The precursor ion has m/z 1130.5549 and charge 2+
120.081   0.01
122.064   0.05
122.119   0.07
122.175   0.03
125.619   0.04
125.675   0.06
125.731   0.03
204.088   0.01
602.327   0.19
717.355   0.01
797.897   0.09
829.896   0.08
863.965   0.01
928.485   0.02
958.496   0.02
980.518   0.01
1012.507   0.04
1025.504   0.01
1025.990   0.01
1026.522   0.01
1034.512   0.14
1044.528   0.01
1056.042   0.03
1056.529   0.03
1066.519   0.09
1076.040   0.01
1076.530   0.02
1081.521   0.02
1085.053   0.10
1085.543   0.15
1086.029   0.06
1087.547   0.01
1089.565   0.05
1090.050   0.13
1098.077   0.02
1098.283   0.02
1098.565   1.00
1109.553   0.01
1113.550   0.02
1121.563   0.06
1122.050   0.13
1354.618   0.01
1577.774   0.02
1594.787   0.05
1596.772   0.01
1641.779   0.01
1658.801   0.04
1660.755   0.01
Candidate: M[Oxidation]QEEVVRREEAAVDAQQQK
Confidence: 90%
Modifications: oxidation on M1 | Mass error: +1.7 ppm | Matched intensity: 18% | Bond coverage: 7 of 18 | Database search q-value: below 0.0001 | Taxon: Homo sapiens | Order taken from the database: M1-E3, V5-R8, A11-V13, A15-K19
Marked peaks: {"y5+": 602.327, "y6+": 717.355, "b14++": 829.896, "y15++": 863.965, "y16++": 928.485, "y9+": 958.496, "b8-H2O+": 1026.522, "b8+": 1044.528, "y10+": 1087.547, "p-NH3++": 1122.050, "b14-CH4SO+": 1594.787}

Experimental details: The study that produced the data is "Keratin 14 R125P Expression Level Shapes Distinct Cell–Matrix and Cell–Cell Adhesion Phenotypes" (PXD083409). Sample species: Homo sapiens. Sample conditions: material: integrin adhesion complexes from keratinocytes; time: 72 h culture; extract: DTBP-crosslinked integrin adhesion complex isolation, in-gel trypsin digestion. Proteolytic enzyme: trypsin. Acquired on Q Exactive HF.